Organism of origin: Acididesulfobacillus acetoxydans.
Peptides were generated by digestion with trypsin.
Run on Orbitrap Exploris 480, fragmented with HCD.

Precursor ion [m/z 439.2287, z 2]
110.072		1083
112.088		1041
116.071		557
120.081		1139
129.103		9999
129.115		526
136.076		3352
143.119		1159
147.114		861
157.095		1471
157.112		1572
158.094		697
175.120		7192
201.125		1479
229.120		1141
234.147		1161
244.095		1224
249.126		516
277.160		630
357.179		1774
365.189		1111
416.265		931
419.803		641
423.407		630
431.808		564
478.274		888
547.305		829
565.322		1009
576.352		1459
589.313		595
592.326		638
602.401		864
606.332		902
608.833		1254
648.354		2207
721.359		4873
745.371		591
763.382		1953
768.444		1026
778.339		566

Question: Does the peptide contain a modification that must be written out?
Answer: Negative.

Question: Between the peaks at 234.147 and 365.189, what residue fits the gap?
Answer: The difference is 131.042, which corresponds to methionine (M), residue mass 131.040.

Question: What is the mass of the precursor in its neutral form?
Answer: Multiplying (m/z − 1.00728) by 2 gives a neutral mass of 876.443 Da.

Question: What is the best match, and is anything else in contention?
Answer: GVDQLMSK (firm, 99%)

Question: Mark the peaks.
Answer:
| m/z | ion |
|---|---|
| 129.103 | a2 |
| 721.359 | y6 |
| 357.179 | int. DQL |
| 234.147 | y2 |
| 365.189 | y3 |
| 606.332 | y5 |
| 478.274 | y4 |
| 147.114 | y1 |
| 589.313 | y5-NH3 |

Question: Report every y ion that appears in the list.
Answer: y1, y2, y3, y4, y5 and y6.